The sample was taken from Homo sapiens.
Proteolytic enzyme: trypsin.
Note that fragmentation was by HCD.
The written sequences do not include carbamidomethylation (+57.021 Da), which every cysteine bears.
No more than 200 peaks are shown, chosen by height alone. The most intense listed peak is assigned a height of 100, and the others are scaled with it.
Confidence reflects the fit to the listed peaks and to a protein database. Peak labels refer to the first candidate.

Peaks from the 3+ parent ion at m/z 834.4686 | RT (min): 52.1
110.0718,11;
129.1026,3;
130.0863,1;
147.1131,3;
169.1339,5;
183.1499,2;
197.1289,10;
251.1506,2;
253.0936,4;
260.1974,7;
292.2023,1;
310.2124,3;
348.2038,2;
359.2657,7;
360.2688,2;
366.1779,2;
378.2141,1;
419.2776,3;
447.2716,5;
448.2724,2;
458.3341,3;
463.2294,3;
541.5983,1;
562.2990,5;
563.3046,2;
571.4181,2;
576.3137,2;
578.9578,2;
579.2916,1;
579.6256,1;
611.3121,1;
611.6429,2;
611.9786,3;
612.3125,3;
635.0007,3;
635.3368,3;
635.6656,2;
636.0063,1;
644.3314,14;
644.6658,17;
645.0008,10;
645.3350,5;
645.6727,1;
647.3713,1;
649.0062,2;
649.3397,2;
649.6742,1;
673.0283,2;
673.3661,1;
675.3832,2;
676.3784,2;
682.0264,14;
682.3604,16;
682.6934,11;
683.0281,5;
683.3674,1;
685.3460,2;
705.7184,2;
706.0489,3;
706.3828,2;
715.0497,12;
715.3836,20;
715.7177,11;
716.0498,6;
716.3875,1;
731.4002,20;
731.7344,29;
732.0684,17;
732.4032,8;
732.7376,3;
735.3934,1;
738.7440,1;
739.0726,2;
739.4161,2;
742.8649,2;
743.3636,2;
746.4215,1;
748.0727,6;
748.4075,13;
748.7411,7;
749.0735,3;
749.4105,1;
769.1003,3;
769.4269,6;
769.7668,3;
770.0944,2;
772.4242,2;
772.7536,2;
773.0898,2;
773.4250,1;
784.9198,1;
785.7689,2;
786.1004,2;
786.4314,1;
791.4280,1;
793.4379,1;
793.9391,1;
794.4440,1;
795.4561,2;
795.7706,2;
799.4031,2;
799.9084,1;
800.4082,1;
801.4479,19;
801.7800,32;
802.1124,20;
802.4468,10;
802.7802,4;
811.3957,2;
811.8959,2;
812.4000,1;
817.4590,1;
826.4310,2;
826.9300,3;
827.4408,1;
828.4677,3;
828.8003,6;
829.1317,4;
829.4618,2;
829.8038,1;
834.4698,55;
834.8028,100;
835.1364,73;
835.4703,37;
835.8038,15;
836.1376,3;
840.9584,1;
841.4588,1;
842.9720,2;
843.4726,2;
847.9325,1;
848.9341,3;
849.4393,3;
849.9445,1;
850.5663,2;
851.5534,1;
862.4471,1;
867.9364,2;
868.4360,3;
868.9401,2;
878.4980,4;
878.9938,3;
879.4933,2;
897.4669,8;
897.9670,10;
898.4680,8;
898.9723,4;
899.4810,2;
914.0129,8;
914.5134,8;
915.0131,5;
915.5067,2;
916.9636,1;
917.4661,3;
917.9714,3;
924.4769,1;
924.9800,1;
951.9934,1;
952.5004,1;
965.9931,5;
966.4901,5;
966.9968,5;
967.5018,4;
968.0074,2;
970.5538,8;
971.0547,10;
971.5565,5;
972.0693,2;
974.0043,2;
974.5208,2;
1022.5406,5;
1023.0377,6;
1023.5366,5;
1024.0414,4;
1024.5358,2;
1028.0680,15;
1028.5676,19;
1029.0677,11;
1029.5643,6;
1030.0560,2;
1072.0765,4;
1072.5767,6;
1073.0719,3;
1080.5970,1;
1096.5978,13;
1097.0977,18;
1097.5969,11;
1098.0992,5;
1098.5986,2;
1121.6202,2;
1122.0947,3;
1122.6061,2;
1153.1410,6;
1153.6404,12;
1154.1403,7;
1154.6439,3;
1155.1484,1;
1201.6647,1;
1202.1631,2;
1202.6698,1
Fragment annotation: 110.0718 is imm(H); 129.1026 is y1-H2O; 130.0863 is y1-NH3; 147.1131 is y1; 169.1339 is a2; 197.1289 is b2; 260.1974 is y2; 292.2023 is b3-H2O; 310.2124 is b3; 348.2038 is internal PIH; 359.2657 is y3; 360.2688 is y3 M+1; 366.1779 is internal IHD; 419.2776 is a4; 447.2716 is b4; 448.2724 is b4 M+1; 458.3341 is y4; 463.2294 is internal PIHD; 562.2990 is b5; 563.3046 is b5 M+1; 571.4181 is y5; 576.3137 is internal PIHDI; 675.3832 is b6; 731.4002 is y20+++; 731.7344 is y20+++ M+1; 732.0684 is y20+++ M+2; 732.4032 is y20+++ M+3; 746.4215 is b7; 769.1003 is y21+++; 784.9198 is y14-NH3++; 793.4379 is y14++; 793.9391 is y14++ M+1; 794.4440 is y14++ M+2; 801.4479 is y22+++; 801.7800 is y22+++ M+1; 802.1124 is y22+++ M+2; 802.4468 is y22+++ M+3; 817.4590 is b8; 826.4310 is b15++; 826.9300 is b15++ M+1; 828.4677 is parent-H2O+++; 828.8003 is parent-NH3+++; 829.1317 is parent-NH3+++ M+1; 829.4618 is parent-NH3+++ M+2; 829.8038 is parent-NH3+++ M+3; 834.4698 is parent+++; 834.8028 is parent+++ M+1; 835.1364 is parent+++ M+2; 835.4703 is parent+++ M+3; 842.9720 is y15++; 843.4726 is y15++ M+1; 878.4980 is y16++; 878.9938 is y16++ M+1; 879.4933 is y16++ M+2; 897.4669 is b17++; 897.9670 is b17++ M+1; 898.4680 is b17++ M+2; 898.9723 is b17++ M+3; 914.0129 is y17++; 914.5134 is y17++ M+1; 915.0131 is y17++ M+2; 915.5067 is y17++ M+3; 965.9931 is b18++; 966.4901 is b18++ M+1; 966.9968 is b18++ M+2; 967.5018 is b18++ M+3; 970.5538 is y18++; 971.0547 is y18++ M+1; 971.5565 is y18++ M+2; 1022.5406 is b19++; 1023.0377 is b19++ M+1; 1023.5366 is b19++ M+2; 1024.0414 is b19++ M+3; 1028.0680 is y19++; 1028.5676 is y19++ M+1; 1029.0677 is y19++ M+2; 1029.5643 is y19++ M+3; 1072.0765 is b20++; 1072.5767 is b20++ M+1; 1073.0719 is b20++ M+2; 1080.5970 is y10; 1096.5978 is y20++; 1097.0977 is y20++ M+1; 1097.5969 is y20++ M+2; 1098.0992 is y20++ M+3; 1153.1410 is y21++; 1153.6404 is y21++ M+1; 1154.1403 is y21++ M+2; 1154.6439 is y21++ M+3; 1201.6647 is y22++; 1202.1631 is y22++ M+1; 1202.6698 is y22++ M+2
ID: VPIHDIAAVSYVRDDAAHLVVLK 0.99
Mods: none | Molecular formula: C114H185N31O32 | Theoretical neutral mass: 2500.3802 Da | Bond coverage: 17 of 22 | From protein: Cerebral cavernous malformations 2 protein (CCM2, Q9BSQ5) | Residues: 134-156 | Neutral mass: 2500.384 Da | Order not fixed by the main ion series: S10-R13